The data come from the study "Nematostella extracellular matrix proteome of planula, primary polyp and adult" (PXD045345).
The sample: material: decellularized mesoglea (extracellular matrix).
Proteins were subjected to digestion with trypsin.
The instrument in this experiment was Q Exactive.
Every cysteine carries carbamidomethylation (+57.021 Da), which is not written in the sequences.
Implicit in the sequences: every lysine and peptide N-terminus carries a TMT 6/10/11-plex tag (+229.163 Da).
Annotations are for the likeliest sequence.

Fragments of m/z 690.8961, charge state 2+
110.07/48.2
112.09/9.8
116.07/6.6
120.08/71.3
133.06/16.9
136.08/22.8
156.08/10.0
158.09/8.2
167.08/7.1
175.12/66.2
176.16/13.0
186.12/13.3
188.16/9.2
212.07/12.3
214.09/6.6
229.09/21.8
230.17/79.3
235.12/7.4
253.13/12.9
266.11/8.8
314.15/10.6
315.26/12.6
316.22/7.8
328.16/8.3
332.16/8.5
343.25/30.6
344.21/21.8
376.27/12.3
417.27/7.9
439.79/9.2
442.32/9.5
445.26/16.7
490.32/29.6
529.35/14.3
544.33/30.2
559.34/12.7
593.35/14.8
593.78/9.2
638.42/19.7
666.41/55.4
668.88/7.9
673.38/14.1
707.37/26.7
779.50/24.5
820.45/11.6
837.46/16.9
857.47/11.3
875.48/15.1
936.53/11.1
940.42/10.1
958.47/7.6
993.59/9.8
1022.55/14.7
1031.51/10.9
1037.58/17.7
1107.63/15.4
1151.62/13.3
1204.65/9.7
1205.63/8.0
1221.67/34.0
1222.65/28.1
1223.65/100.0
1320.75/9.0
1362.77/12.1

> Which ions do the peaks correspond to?
y1	175.12
y7	837.46
y8	936.53
y9	1037.58
b1	344.21
b2	445.26
b3	544.33
b6	875.48
b7	1022.55
y1-NH3	158.09
b4-H2O	673.38
b6-H2O	857.47
a1	316.22
a2	417.27
int(FPS-H2O)	314.15
int(FPS)	332.16
imm(R-NH3)	112.09
imm(F)	120.08
whole tag	230.17

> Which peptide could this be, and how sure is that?
1. NTVFPSFIAR (prob. 99%)

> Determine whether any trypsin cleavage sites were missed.
Missed cleavages: none.

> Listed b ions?
b1, b2, b3, b6 and b7.

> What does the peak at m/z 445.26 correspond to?
Ion: b2. m/z: 445.26. Corresponds to the first 2 residues (NT), charge 1+.

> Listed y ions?
y1, y7, y8 and y9.